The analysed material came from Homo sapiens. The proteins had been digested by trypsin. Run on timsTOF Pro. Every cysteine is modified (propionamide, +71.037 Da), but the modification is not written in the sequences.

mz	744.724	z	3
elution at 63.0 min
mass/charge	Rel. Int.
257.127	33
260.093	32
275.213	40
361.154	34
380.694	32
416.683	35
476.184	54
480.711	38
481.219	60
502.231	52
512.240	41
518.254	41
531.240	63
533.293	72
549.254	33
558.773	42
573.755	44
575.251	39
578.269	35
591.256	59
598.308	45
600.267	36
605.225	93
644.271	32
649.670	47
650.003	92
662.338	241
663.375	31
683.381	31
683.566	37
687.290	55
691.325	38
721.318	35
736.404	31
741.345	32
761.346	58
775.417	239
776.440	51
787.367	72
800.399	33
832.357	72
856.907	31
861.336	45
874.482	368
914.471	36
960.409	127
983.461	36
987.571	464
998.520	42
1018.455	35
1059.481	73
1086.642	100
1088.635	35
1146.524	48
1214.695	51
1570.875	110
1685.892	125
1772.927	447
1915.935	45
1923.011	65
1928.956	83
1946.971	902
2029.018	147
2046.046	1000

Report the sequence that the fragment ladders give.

Precursor (3+) at m/z 744.724: neutral mass 2231.150 Da.

y series (read from the C-terminus; start 19.018, water plus a proton):
y2 275.213: +256.195 = maybe K + K
y4 533.293: +258.080 = maybe E + E
y5 662.338: +129.045 = E
y6 775.417: +113.079 = L/I
y7 874.482: +99.065 = V
y8 987.571: +113.089 = L/I
y9 1086.642: +99.071 = V
y10 1214.695: +128.053 = Q
y? 1570.875: +356.180 = a gap of unknown composition
y? 1685.892: +115.017 = D
y? 1772.927: +87.035 = S
y? 1946.971: +174.044 = C(+71.04)
y? 2046.046: +99.075 = V
Last y -> MH+ (whole peptide): 186.11 = a gap consistent with S + V

b ladder (N-terminus first), start = proton (1.007):
b? 761.346: +760.339 = a gap of unknown composition
b? 1018.455: +257.109 = a gap consistent with A + W, or E + Q
b? 1146.524: +128.069 = Q

Across the two ladders, b 761.346 to the complement of y 1570.875: 99.06 = V

Partial sequence: [186.11 Da]VCSDV[257.109 Da]QVLVLE[258.080 Da][256.195 Da]. I and L are not distinguished.

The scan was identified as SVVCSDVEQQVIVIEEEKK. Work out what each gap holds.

186.11: SV, 186.100 by calculation
257.109: EQ, 257.101 by calculation
258.080: EE, 258.085 by calculation
256.195: KK, 256.190 by calculation
Its calculated mass is 2231.136 Da, and the precursor gives 2231.150.

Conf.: 0.99
Fragment annotation: 257.127 (int(QQ)) | 275.213 (y2) | 361.154 (int(VCS)) | 476.184 (int(VCSD)) | 533.293 (y4) | 644.271 (b6-H2O) | 662.338 (y5) | 663.375 (y11-NH3++) | 736.404 (y12++) | 761.346 (b7) | 775.417 (y6) | 874.482 (y7) | 987.571 (y8) | 1018.455 (b9) | 1086.642 (y9) | 1146.524 (b10) | 1214.695 (y10) | 1570.875 (y13) | 1685.892 (y14) | 1772.927 (y15) | 1928.956 (y16-H2O) | 1946.971 (y16) | 2029.018 (y17-NH3) | 2046.046 (y17)